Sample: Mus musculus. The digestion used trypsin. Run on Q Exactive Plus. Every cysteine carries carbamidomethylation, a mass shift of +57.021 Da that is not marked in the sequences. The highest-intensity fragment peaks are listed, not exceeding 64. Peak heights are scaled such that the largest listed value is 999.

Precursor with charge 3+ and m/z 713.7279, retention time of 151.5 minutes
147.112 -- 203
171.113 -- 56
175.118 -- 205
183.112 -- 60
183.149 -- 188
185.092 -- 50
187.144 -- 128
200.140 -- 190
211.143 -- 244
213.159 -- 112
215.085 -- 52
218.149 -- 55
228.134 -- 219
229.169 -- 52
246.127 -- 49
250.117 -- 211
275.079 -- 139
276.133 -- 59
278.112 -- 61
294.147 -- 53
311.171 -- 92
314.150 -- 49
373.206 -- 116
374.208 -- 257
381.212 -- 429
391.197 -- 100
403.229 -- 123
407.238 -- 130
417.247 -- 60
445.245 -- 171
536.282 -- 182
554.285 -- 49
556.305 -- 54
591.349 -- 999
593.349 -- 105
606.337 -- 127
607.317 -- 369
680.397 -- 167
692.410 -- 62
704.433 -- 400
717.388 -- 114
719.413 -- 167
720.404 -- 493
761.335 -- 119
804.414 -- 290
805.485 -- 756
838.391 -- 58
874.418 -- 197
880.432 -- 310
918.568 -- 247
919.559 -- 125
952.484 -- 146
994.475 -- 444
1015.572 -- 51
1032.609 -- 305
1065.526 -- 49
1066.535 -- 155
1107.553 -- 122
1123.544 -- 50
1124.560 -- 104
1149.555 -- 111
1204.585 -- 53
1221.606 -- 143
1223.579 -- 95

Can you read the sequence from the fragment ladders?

Precursor m/z 713.7279 at 3+ works out to 2138.162 Da neutral mass.

We read the y series from the C-terminus, starting from water plus a proton (19.018):
y1 147.112: +128.094 = K
y2 218.149: +71.037 = A
y3 381.212: +163.063 = Y
y5 591.349: +210.137 = maybe L/I + P; order not shown
y6 704.433: +113.084 = L/I
y7 805.485: +101.052 = T
y8 918.568: +113.083 = L/I
y9 1032.609: +114.041 = N
Subtract the last y ion from the whole peptide (MH+): 1106.56 = a stretch that the mass alone does not identify

Take a proton (1.007) as the start and read the b series from the N-terminus:
b2 171.113: +170.106 = maybe A + V, or G + L/I; order not shown
b4 407.238: +236.125 = maybe H + V; order not shown
b5 536.282: +129.044 = maybe E
b6 607.317: +71.035 = A
b7 720.404: +113.087 = L/I
b8 880.432: +160.028 = C(+57.02)
b9 994.475: +114.043 = N
b10 1107.553: +113.078 = L/I
b11 1221.606: +114.053 = N

Reading, N- to C-terminus: [170.106 Da][236.125 Da][129.044 Da]ALCNLNLTL[210.137 Da]YAK (unresolved stretches are given as masses). Read L as L or I.

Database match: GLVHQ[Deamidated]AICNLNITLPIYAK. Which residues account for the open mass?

Gap 170.106 -> GL (170.106)
Gap 236.125 -> VH (236.127)
Gap 129.044 -> Q[Deamidated] (129.043)
Gap 210.137 -> PI (210.137)
Its calculated mass is 2138.156 Da, and the precursor gives 2138.162.

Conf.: high, 98%
Annotated peaks: 591.349 -> y5+, 805.485 -> y7+, 720.404 -> b7+, 994.475 -> b9+, 381.212 -> y3+, 704.433 -> y6+, 607.317 -> b6+, 880.432 -> b8+, 1032.609 -> y9+, 374.208 -> int. PIY, 918.568 -> y8+, 211.143 -> int. LP, 228.134 -> int. NL, 147.112 -> y1+, 200.140 -> y2-H2O+, 183.149 -> int. LP-CO, 536.282 -> b5+, 445.245 -> int. PIYA, 1221.606 -> b11+, 275.079 -> int. CN, 407.238 -> b4+, 1107.553 -> b10+, 213.159 -> int. LV, 692.410 -> a7+, 171.113 -> b2+, 218.149 -> y2+, 1204.585 -> b11-NH3+, 1015.572 -> y9-NH3+, 554.285 -> b10++